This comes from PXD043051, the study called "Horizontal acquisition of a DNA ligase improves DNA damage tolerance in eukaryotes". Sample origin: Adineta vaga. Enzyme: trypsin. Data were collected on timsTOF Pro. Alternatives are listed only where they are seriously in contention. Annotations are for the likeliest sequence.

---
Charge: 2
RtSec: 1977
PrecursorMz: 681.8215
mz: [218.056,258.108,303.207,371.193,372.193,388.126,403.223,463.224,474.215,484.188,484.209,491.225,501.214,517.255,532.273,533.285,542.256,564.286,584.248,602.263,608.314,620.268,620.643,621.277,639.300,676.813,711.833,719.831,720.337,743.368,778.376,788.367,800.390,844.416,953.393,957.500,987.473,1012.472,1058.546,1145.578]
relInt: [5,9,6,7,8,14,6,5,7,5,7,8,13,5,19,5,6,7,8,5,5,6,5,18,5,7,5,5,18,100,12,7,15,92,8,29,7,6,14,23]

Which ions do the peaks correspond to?
218.06 -> b2 | 388.13 -> b4-H2O | 501.21 -> b5-H2O | 564.29 -> y10-H2O++ | 602.26 -> b6-H2O | 620.27 -> b6 | 743.37 -> y6 | 844.42 -> y7 | 957.50 -> y8 | 1058.55 -> y9 | 1145.58 -> y10

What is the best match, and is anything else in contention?
GC[Carbamidomethyl]STITPQDLDR
Match confidence: almost certain

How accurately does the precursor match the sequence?
The calculated m/z is 681.8195, so the error is +2.9 ppm.